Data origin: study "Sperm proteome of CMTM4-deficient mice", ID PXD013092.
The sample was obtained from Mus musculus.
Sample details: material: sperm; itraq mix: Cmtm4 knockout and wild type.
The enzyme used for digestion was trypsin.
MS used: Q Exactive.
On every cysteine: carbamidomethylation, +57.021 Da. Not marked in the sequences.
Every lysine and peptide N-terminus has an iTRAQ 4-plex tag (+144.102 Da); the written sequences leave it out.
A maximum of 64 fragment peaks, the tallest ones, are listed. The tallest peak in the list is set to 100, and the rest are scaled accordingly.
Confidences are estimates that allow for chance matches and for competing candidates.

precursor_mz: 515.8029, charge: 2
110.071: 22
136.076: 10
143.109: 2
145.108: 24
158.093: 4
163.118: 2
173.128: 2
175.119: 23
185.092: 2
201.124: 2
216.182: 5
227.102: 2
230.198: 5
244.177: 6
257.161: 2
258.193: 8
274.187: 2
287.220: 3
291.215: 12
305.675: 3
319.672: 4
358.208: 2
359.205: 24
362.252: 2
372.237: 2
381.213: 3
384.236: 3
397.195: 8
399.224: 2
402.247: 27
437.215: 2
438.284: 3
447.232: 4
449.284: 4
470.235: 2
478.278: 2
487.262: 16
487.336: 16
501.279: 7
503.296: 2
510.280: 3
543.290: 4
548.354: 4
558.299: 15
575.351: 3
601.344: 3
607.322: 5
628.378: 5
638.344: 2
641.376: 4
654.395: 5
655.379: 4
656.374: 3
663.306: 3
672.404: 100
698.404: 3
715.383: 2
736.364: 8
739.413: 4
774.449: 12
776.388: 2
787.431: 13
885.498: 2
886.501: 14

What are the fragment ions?
y1	175.12
y2	274.19
y5	575.35
y6	672.40
y7	787.43
b1	244.18
b2	359.21
b4	543.29
b5	656.37
y1-NH3	158.09
y2-NH3	257.16
y3-NH3	358.21
y6-H2O	654.40
y6-NH3	655.38
b6-H2O	739.41
a1	216.18
a5	628.38
internal-SL-CO	173.13
internal-PS	185.09
internal-SL	201.12
internal-PSLT	399.22
tag ion	145.11

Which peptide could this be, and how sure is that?
VDPSLTVR (prob. 99%)

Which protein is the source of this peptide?
Anterior gradient protein 2 homolog (Agr2, O88312), residues 131 to 138; the same sequence is also encoded elsewhere (other genes: 1).

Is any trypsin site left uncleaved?
No missed cleavages.

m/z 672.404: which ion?
The peak at m/z 672.404 is assigned to y6, which represents the last 6 residues (PSLTVR), charge 1+.